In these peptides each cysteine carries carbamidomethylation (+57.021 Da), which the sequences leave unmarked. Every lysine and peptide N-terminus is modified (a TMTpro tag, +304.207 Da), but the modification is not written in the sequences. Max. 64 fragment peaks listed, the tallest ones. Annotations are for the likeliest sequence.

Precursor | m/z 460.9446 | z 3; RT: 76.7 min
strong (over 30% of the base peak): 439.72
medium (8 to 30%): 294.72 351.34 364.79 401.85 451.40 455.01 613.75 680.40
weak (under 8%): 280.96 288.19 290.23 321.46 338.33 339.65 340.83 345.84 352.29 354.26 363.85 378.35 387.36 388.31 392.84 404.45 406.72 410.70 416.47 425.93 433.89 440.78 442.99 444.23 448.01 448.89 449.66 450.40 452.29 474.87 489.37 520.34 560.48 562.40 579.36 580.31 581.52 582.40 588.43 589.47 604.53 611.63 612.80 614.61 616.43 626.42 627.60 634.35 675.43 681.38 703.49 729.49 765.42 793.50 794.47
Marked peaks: b3++ (294.72), b5++ (401.85), y1 (451.40), y1 13C (452.29), precursor-H2O+++ (455.01), y6++ (489.37), a3 (560.48), y2 (579.36), b3 (588.43), b3 13C (589.47), b4 (703.49), y4 (793.50), y4 13C (794.47)
Possible sequences:
1. VPSDVQK, probability 99%
Monoisotopic mass: 1379.8270 Da; Precursor mass error: -10.8 ppm; Bond coverage: 5 of 6; Organism: Homo sapiens; Measured neutral mass: 1379.812 Da; Residues whose order the peaks leave open: P2-S3

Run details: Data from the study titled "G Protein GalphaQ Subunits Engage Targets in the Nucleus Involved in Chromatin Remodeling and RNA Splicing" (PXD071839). The analysed material came from Homo sapiens. Conditions of this sample: strain: HEK293A; material: cells; extract: streptavidin pulldown of biotinylated proteins; multiplexed conditions: Galphaq(Q209L)-TurboID, Galphaq(wild type)-TurboID, TurboID-CaaX control. The protease here was trypsin. Tandem mass spectra were obtained on Orbitrap Fusion by means of CID fragmentation. Low-resolution MS/MS; allow 0.5 m/z on fragment masses.